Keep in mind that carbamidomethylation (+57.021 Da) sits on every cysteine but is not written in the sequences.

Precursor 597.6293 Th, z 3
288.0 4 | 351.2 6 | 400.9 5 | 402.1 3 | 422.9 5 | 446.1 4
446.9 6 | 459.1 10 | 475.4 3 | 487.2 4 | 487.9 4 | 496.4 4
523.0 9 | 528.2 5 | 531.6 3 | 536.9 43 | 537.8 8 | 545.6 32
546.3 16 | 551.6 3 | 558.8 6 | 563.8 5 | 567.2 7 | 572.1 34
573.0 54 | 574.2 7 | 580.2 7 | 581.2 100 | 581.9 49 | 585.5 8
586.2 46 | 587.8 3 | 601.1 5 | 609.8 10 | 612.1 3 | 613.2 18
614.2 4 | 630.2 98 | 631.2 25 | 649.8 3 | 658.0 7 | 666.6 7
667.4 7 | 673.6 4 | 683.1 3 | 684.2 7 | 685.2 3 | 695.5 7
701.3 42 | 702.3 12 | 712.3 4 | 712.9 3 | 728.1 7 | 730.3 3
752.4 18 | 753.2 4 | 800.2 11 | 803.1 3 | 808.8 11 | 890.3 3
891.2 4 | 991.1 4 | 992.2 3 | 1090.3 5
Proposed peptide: WYHANFATVAGNGNLR
Probability: 0.99
Modifications: none | Elemental formula: C81H115N25O22 | Precursor error: +0.7 ppm | Intensity explained: 60% | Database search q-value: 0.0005 | Observed mass: 1789.866 Da | Order not fixed by the main ion series: W1-A7, G13-N14
Explained peaks: {"y2": 288.0, "y4": 459.1, "y5": 573.0, "y6": 630.2, "y7": 701.3, "y8": 800.2, "b7": 890.3, "b9": 1090.3, "b9++": 545.6, "b10++": 581.2, "b11++": 609.8, "b14++": 752.4, "b15++": 808.8, "y6-H2O": 612.1, "y6-NH3": 613.2, "y7-NH3": 684.2, "b10-H2O++": 572.1, "y5 13C": 574.2, "y6-NH3 13C": 614.2, "y6 13C": 631.2, "y7-NH3 13C": 685.2, "y7 13C": 702.3}

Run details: Microbial isolates from water of two industrial radionuclide storage pools were cultured and identified by tandem mass spectrometry proteotyping (phylopeptidomics). Each isolate proteome was analysed to determine its taxonomy, with no experimental comparison between conditions. The peptides come from proteins digested with trypsin. The measurements were made on LTQ Orbitrap. Fragments were measured at unit resolution, so match them within 0.5 m/z.